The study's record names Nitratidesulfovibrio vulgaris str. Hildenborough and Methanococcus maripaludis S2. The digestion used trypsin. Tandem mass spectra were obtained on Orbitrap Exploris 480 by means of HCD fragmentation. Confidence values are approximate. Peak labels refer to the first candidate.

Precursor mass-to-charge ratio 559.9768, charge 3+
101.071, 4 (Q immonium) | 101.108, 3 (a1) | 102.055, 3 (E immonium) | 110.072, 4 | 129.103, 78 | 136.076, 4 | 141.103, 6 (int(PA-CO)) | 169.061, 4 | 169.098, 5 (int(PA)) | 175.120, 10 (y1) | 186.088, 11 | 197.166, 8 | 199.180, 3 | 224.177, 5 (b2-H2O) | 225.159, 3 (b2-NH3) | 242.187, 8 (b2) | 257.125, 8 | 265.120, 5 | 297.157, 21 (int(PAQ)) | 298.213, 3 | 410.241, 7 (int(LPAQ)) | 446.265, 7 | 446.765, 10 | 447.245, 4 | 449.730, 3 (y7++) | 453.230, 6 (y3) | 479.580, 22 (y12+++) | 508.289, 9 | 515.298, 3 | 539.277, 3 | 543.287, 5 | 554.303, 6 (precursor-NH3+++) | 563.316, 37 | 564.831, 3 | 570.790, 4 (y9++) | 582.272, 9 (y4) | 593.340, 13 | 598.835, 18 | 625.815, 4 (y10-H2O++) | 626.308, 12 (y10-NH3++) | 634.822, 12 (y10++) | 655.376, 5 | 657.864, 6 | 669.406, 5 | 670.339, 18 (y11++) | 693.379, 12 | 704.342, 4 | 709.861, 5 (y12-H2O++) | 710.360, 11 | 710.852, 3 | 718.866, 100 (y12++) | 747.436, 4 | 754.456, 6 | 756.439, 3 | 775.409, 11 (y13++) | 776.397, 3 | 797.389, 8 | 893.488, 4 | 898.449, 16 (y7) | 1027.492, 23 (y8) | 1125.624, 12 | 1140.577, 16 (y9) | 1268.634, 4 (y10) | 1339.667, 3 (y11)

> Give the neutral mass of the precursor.
Evaluating 3 × (m/z − 1.00728) gives 1676.909 Da.

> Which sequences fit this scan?
KLPAQIETSKEFMR (0.99)